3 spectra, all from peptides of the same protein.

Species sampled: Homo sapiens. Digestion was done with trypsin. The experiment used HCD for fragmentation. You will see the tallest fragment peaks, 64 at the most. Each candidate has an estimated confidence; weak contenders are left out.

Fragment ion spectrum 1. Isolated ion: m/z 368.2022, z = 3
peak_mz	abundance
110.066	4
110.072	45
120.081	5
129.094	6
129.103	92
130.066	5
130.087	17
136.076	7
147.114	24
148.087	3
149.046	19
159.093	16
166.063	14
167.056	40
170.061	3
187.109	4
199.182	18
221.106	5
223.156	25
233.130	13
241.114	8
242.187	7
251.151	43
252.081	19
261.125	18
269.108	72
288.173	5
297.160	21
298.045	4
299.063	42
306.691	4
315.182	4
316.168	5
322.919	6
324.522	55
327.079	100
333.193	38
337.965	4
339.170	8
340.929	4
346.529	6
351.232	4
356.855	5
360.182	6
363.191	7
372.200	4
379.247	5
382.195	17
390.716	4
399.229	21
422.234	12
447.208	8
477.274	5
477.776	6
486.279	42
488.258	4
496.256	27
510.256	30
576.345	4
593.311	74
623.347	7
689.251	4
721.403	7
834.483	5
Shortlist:
* MHLKPYWK (99%)
Annotated peaks: 129.103 (y1-H2O); 593.311 (y4); 269.108 (b2); 324.522 (y7^3+); 110.072 (imm(H)); 486.279 (y7^2+); 333.193 (y2); 496.256 (y3); 147.114 (y1); 297.160 (y4^2+); 382.195 (b3); 130.087 (y1-NH3); 159.093 (imm(W)); 241.114 (a2); 447.208 (internal-PYW); 721.403 (y5); 136.076 (imm(Y)); 316.168 (y2-NH3); 379.247 (internal-HLK); 834.483 (y6); 315.182 (y2-H2O)

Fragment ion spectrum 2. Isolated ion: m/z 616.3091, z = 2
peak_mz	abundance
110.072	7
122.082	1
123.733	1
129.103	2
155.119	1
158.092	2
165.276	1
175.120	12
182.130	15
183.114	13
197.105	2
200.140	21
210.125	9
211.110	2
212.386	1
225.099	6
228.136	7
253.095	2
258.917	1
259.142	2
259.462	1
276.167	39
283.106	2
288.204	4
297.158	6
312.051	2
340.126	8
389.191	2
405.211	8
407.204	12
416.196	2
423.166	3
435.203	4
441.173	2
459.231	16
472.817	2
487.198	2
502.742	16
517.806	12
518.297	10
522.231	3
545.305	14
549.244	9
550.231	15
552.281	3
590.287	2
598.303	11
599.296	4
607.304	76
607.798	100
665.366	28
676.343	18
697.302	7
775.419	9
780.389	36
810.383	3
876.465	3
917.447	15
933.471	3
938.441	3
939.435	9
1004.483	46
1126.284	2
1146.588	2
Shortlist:
* QVSHDFLETR (99%)
Annotated peaks: 607.798 (prec-NH3^2+); 607.304 (prec-H2O^2+); 1004.483 (y8); 276.167 (y2); 780.389 (y6); 665.366 (y5); 200.140 (a2); 502.742 (y8^2+); 459.231 (y7^2+); 917.447 (y7); 550.231 (b5-NH3); 175.120 (y1); 518.297 (y4); 549.244 (b5-H2O); 939.435 (b8-NH3); 210.125 (b2-H2O); 340.126 (internal-SHD); 405.211 (y3); 228.136 (b2); 110.072 (imm(H)); 697.302 (b6-NH3); 297.158 (b3-H2O); 225.099 (internal-SH); 435.203 (b4-NH3); 810.383 (b7-NH3); 938.441 (b8-H2O); 552.281 (y9^2+); 211.110 (b2-NH3); 253.095 (internal-HD); 487.198 (internal-SHDF); 197.105 (internal-SH-CO); 259.142 (y2-NH3); 158.092 (y1-NH3)

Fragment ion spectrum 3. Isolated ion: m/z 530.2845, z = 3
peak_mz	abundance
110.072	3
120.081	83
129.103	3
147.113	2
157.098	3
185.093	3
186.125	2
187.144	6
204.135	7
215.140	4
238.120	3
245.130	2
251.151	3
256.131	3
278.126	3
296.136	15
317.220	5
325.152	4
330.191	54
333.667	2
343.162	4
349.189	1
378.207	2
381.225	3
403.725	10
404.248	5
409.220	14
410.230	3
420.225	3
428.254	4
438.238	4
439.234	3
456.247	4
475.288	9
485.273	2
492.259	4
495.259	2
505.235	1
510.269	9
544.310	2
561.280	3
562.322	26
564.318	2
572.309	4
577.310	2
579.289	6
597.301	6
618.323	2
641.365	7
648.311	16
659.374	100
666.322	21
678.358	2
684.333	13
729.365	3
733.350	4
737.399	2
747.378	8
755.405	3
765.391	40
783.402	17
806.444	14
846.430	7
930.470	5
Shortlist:
* ASHITSSVFPSASLGK (99%)
Annotated peaks: 659.374 (y7); 120.081 (imm(F)); 330.191 (y7^2+); 765.391 (b8-H2O); 562.322 (y6); 666.322 (b7-H2O); 783.402 (b8); 296.136 (b3); 409.220 (b4); 806.444 (y8); 684.333 (b7); 403.725 (y8^2+); 510.269 (b5); 475.288 (y5); 204.135 (y2); 641.365 (y7-H2O); 597.301 (b6); 579.289 (b6-H2O); 187.144 (internal-IT-CO); 317.220 (y3); 404.248 (y4); 930.470 (b9); 456.247 (internal-PSASL); 343.162 (internal-PSAS); 492.259 (b5-H2O); 215.140 (internal-IT); 238.120 (internal-PSA-H2O); 129.103 (y1-H2O); 381.225 (a4); 251.151 (internal-HI); 185.093 (internal-PS); 439.234 (internal-SHIT); 256.131 (internal-PSA); 278.126 (b3-H2O); 110.072 (imm(H)); 157.098 (internal-PS-CO); 755.405 (a8); 186.125 (y2-H2O); 544.310 (y6-H2O); 245.130 (internal-FP); 147.113 (y1); 333.667 (b7-H2O^2+)

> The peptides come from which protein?
F-box only protein 34 (FBXO34, Q9NWN3).

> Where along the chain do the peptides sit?
MHLKPYWK (1-8), ASHITSSVFPSASLGK (40-55), QVSHDFLETR (553-562).

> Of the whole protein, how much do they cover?
They cover 5% of the protein, 34 of its 711 residues.